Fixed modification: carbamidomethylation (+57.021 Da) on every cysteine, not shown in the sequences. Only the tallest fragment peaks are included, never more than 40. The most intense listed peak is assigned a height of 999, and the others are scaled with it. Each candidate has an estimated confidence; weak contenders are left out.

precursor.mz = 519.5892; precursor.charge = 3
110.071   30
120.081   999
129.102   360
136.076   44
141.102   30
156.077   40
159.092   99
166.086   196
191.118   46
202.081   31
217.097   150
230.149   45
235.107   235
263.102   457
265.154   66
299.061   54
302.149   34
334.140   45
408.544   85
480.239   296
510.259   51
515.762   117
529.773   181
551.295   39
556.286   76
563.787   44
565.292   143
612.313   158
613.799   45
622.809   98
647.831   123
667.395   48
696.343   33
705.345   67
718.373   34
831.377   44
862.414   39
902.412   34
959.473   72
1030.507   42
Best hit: FDAPTCRGGTTKVF (prob. 90%)
Mods: only the fixed ones
Chemical formula: C68H105N19O21S
Calculated monoisotopic mass: 1555.7453 Da
Precursor error: +0.3 ppm
Intensity explained: 53%
Backbone bonds with an ion: 6 of 13
Protein match: Synaptophysin (SYP, P08247)
Position in protein: 82-95
Observed mass: 1555.746 Da
Stretches of unproven order: T5-K12
Explained peaks:
- immonium F, 120.081
- y(1), 166.086
- int. TK, 230.149
- a(2), 235.107
- b(2), 263.102
- y(2), 265.154
- b(3), 334.140
- y(11)^3, 408.544
- y(10)^2, 563.787
- y(11)^2, 612.313
- y(12)^2, 647.831
- b(13)^2, 696.343
- y(13)^2, 705.345

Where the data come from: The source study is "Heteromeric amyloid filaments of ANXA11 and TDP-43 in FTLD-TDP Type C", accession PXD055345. The sample was taken from Homo sapiens. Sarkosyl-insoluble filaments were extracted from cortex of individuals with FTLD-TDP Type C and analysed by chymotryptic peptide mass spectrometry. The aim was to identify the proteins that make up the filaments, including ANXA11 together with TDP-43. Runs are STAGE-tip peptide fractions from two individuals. Sample conditions: material: prefrontal cortex, sarkosyl-insoluble filament extract; clinical group: FTLD-TDP type C; extract: sarkosyl-insoluble, chymotrypsin digest; fraction: 1. Proteins were subjected to digestion with chymotrypsin. The instrument was Q Exactive Plus, and the fragmentation method was HCD.